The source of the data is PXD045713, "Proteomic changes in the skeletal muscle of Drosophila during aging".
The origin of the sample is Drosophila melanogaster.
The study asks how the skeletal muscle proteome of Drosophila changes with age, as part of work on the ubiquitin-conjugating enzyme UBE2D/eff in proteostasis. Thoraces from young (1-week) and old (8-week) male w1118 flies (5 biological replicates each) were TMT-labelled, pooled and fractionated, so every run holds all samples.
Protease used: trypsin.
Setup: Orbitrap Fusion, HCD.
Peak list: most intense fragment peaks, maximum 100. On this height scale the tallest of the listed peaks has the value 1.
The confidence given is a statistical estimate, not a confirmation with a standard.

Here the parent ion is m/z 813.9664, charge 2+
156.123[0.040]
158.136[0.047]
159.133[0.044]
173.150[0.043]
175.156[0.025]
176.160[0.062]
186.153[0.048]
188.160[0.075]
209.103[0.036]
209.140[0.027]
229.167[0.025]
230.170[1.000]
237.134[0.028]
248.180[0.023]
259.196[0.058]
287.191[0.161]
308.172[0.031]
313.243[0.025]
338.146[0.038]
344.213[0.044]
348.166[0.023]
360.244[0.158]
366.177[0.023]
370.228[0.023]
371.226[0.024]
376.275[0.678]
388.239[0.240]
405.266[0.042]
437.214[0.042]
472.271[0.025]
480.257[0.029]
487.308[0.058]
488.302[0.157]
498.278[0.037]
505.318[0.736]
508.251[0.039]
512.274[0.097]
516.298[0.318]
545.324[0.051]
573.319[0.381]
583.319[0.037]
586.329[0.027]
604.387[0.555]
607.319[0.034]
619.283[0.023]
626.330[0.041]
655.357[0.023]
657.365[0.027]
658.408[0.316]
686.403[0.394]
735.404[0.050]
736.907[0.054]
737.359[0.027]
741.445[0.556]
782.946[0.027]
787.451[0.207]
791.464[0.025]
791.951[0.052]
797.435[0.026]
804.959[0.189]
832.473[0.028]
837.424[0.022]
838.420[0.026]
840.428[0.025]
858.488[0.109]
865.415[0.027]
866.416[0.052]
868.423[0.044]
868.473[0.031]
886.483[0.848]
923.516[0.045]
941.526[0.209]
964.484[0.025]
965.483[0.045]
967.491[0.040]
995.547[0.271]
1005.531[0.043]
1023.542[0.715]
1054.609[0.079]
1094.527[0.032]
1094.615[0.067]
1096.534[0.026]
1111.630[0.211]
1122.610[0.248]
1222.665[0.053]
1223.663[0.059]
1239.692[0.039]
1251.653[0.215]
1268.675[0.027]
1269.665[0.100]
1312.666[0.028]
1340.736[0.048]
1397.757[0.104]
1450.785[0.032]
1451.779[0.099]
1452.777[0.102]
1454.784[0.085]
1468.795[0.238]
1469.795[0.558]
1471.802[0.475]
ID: (+229.16)-GTQGLEAHVEK(+229.16) [0.99]
Modifications: a TMT 6/10/11-plex tag on the N-terminus and a TMT 6/10/11-plex tag on K11; Formula: C65[13C]8H121N17[15N]2O22; Monoisotopic mass: 1625.9143 Da; Share of listed intensity explained: 73%; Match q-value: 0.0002; Protein match: Black, isoform A (Adc, Q24062); Protein positions: 454-464; Observed mass: 1625.918 Da; Residues whose order the peaks leave open: E6-A7
Annotation:
AH internal 209.103
HV-CO internal 209.140
tag ion 230.170
HV internal 237.134
a1 259.196
b1 287.191
AHV internal 308.172
EAH internal 338.146
HVE-H2O internal 348.166
a2 360.244
HVE internal 366.177
b2-H2O 370.228
y1 376.275
b2 388.239
EAHV internal 437.214
y2-H2O 487.308
a3 488.302
y2 505.318
b8^2 512.274
b3 516.298
a4 545.324
b4 573.319
y3 604.387
b10^2 626.330
a5 658.408
b5 686.403
y4 741.445
b6-H2O 797.435
parent-H2O^2 804.959
a7 858.488
b7-H2O 868.473
b7 886.483
y6-H2O 923.516
y6 941.526
a8 995.547
b8-H2O 1005.531
b8 1023.542
y7 1054.609
a9 1094.615
y8 1111.630
b9 1122.610
y9-NH3 1222.665
a10 1223.663
y9 1239.692
b10 1251.653
y10 1340.736